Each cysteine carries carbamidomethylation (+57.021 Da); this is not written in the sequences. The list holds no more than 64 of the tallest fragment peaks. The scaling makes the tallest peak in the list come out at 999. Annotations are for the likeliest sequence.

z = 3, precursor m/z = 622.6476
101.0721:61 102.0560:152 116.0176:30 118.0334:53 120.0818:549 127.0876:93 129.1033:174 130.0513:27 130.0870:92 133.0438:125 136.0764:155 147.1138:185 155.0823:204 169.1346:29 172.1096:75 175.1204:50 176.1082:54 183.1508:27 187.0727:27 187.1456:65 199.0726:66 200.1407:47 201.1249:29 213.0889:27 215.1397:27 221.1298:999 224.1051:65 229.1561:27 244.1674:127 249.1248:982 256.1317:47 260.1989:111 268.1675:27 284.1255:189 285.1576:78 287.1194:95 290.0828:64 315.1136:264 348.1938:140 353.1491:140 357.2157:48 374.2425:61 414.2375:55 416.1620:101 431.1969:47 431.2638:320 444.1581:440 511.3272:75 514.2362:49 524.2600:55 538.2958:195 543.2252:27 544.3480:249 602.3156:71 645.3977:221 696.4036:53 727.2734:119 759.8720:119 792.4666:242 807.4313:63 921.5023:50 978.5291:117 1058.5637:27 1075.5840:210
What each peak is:
147.11 y1
260.20 y2
374.24 y3
431.26 y4
544.35 y5
645.40 y6
792.47 y7
921.50 y8
978.53 y9
1075.58 y10
538.30 y10^2
759.87 y14^2
249.12 b2
348.19 b3
129.10 y1-18
130.09 y1-17
357.22 y3-17
414.24 y4-17
1058.56 y10-17
221.13 a2
127.09 PG-28 internal
155.08 PG internal
187.07 GE internal
187.15 TL-28 internal
215.14 TL internal
284.13 Q[Deamidated]PG internal
285.16 LGN internal
290.08 CQ[Deamidated] internal
315.11 PGC internal
431.20 PGEF internal
444.16 PGCQ[Deamidated] internal
102.06 imm(E)
120.08 imm(F)
133.04 imm(C(cam))
Potential peptides:
1. TFVPGCQ[Deamidated]PGEFTLGNIK - firm
Explained intensity: 79%; Backbone bonds with an ion: 12 of 16; Protein match: Neutrophil gelatinase-associated lipocalin (LCN2, P80188); Location: 102-118; Species: Homo sapiens; Observed mass: 1864.921 Da; Residues whose order the peaks leave open: T1-F2, P4-Q7

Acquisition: Sample source (organism): Homo sapiens. The protein sample was treated with trypsin for digestion. Fragmentation type: HCD.